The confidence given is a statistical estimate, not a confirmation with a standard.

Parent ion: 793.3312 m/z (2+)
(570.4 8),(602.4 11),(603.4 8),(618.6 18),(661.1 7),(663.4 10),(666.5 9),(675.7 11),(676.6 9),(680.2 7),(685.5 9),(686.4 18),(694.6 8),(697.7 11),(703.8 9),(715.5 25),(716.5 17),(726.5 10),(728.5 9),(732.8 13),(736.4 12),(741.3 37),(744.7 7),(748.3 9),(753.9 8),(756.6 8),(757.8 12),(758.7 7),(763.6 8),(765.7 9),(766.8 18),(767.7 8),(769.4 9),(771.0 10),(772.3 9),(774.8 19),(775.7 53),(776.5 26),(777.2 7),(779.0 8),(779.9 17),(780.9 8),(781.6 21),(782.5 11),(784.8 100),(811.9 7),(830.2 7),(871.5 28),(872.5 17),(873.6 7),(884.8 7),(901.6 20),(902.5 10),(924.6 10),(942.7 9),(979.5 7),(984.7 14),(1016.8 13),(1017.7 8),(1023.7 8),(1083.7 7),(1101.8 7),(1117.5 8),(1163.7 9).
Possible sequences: {"GSGGDEVIDADFTDTS": 0.90}
Mods: none; Monoisotopic mass: 1584.6427 Da; Precursor error: +3.2 ppm; Explained intensity: 31%; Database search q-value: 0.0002; Order not shown by the fragments: G1-E6, T13-S16
Interpreted peaks: 570.4 -> y5; 602.4 -> b7; 685.5 -> y6; 715.5 -> b8; 756.6 -> y7; 784.8 -> prec-H2O++; 871.5 -> y8; 872.5 -> y8 M+1; 901.6 -> b10; 902.5 -> b10 M+1; 984.7 -> y9; 1083.7 -> y10; 1163.7 -> b12

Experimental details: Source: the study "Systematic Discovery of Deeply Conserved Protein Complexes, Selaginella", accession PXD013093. This one is from Selaginella moellendorffii. Sample details: run type: fraction series; material: green tissue; extract: native protein extract, size exclusion chromatography; fraction: SEC fraction 03. Protease used: trypsin. Analysis was carried out on Orbitrap Fusion Lumos. Fragments were measured at unit resolution, so match them within 0.5 m/z.